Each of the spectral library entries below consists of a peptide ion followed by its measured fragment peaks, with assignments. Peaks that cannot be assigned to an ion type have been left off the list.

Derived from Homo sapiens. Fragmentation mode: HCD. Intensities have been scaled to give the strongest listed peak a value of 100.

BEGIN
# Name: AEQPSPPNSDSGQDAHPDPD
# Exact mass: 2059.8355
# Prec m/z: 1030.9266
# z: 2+
n	Product m/z	RA (%)	Ion
1	167.0820	3	int PS-H2O
2	173.0926	6	a2+
3	185.0924	2	int PS
4	201.0873	17	b2+
5	226.1188	2	int QP
6	231.0980	23	y2+
7	258.1087	2	int EQ
8	295.1404	2	int QPS-H2O
9	309.1573	2	int PPN
10	313.1512	3	int QPS
11	329.1464	34	b3+
12	426.2006	5	b4+
13	443.1781	19	y4+
14	495.2220	7	b5-H2O+
15	511.2154	5	int PPNSD
16	513.2321	8	b5+
17	580.2392	3	y5+
18	651.2687	9	y6+
19	726.3011	2	y14++
20	765.8051	4	y15-H2O++
21	766.3049	14	y7+
22	774.8154	100	y15++
23	809.8243	2	b16++
24	818.3297	2	y16++
25	857.8587	5	y17-H2O++
26	858.3493	6	b17++
27	866.8602	36	y17++
28	867.3579	48	y17++ iso1
29	921.8857	9	y18-H2O++
30	922.3854	12	y18-NH3++
31	930.8710	5	y18++
32	951.3878	5	y9+
33	1022.4122	8	p-NH3++
34	1038.4236	12	y10+
35	1153.4506	6	y11+
36	1240.4778	8	y12+
37	1354.5056	3	y13+
38	1451.5769	8	y14+
39	1452.5725	9	y14+ iso1
40	1531.6022	5	y15-NH3+
41	1548.6226	35	y15+
42	1635.6479	6	y16+
43	1732.6958	14	y17+
END
Confidence: 99%